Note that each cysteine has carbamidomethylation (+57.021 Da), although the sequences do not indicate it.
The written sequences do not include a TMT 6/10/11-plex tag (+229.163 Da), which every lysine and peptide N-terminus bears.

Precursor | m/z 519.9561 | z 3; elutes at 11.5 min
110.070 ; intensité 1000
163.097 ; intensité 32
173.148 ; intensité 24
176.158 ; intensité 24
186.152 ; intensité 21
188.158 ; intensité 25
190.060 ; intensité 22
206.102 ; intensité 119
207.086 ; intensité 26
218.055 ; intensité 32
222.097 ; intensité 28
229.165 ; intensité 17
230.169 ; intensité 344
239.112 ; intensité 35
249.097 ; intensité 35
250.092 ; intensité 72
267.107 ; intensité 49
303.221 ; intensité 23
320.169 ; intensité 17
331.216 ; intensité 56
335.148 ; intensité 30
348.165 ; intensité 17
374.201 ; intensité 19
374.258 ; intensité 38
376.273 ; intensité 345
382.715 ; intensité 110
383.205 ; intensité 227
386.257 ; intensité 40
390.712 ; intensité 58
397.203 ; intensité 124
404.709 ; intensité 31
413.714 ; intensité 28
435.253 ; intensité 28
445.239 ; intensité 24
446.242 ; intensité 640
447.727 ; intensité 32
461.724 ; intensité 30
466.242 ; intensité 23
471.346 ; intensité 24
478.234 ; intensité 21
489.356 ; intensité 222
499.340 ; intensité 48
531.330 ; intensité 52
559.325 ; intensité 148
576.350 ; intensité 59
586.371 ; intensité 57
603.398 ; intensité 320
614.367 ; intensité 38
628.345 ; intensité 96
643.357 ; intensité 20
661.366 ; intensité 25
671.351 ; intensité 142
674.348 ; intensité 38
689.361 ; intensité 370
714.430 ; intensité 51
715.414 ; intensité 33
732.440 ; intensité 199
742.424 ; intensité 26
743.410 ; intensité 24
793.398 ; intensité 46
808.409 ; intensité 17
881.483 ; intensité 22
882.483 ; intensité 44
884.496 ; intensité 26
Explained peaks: no ion series assigned
Plausible peptides: unknown

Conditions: The peptides result from digestion with trypsin. Ion dissociation was performed by HCD.